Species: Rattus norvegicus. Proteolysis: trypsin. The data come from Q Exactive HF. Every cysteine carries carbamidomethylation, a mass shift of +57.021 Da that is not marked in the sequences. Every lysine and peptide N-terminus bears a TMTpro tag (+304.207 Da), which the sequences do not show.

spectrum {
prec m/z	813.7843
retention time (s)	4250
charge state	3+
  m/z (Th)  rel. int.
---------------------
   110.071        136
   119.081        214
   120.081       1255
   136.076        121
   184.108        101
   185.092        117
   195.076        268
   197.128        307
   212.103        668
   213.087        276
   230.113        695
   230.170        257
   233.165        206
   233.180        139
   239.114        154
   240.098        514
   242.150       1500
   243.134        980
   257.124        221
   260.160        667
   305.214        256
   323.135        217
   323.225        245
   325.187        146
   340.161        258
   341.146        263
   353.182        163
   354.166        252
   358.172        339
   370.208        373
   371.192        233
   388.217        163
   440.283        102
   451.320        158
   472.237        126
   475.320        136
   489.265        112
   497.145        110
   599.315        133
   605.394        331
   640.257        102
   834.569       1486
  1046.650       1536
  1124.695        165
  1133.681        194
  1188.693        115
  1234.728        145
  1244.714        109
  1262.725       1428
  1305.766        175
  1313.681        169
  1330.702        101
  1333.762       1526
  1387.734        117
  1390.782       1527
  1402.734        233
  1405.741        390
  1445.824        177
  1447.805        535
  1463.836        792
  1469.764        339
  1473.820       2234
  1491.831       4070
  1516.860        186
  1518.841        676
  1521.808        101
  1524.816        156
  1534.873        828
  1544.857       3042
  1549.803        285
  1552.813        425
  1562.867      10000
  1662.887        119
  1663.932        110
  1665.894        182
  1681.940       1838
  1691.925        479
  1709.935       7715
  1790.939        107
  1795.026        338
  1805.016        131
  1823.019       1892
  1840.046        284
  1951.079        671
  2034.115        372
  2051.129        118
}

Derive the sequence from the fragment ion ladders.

Precursor at m/z 813.7843 and 3+, hence neutral mass 2438.331 Da.

y-ion series, C-terminus onward, starting at 19.018 (water plus a proton):
y2 260.160: +241.142 = a gap consistent with L/I + Q
y3 388.217: +128.057 = Q
y4 489.265: +101.048 = T
MH+ exceeds the last y ion by 1950.07, corresponding to a gap that this step does not resolve

b series | from N-terminus | start H+ (1.007):
b2 834.569: +833.562 = a gap consistent with K(+304.21) + P, after taking off the terminal +304.21
b4 1046.650: +212.081 = a gap consistent with D + P
b5 1133.681: +87.031 = S
b6 1262.725: +129.044 = E
b7 1333.762: +71.037 = A
b8 1390.782: +57.020 = G
b9 1491.831: +101.049 = T
b10 1562.867: +71.036 = A
b11 1709.935: +147.068 = F
b12 1823.019: +113.084 = L/I
b13 1951.079: +128.060 = Q

Reading, N- to C-terminus: (833.562 Da)(212.081 Da)SEAGTAFLQTQ(241.142 Da) (unresolved stretches are given as masses). L stands for leucine or isoleucine, which have the same mass.

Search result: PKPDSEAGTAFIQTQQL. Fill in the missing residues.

833.562: [TMTpro]-PK[TMTpro], 833.562 by calculation
212.081: PD, 212.080 by calculation
241.142: QL, 241.143 by calculation
The peptide's calculated mass is 2438.330 Da.

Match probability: 98%
Assigned peaks: immonium F 120.081, internal PD-CO 185.092, internal QT-H2O 212.103, internal PD 213.087, internal QT 230.113, y2-H2O 242.150, y2-NH3 243.134, internal QQ 257.124, y2 260.160, intact tag 305.214, internal QTQ-H2O 340.161, internal QTQ 358.172, y3-H2O 370.208, y3-NH3 371.192, y3 388.217, y4-NH3 472.237, y4 489.265, y5-H2O 599.315, b2 834.569, b4 1046.650, b5 1133.681, a6 1234.728, b6-H2O 1244.714, b6 1262.725, a7 1305.766, b7 1333.762, b8 1390.782, a9 1463.836, b9-H2O 1473.820, b9 1491.831, a10 1534.873, b10-H2O 1544.857, b10 1562.867, a11 1681.940, b11-H2O 1691.925, b11 1709.935, a12 1795.026, b12-H2O 1805.016, b12 1823.019, b13 1951.079, b14-H2O 2034.115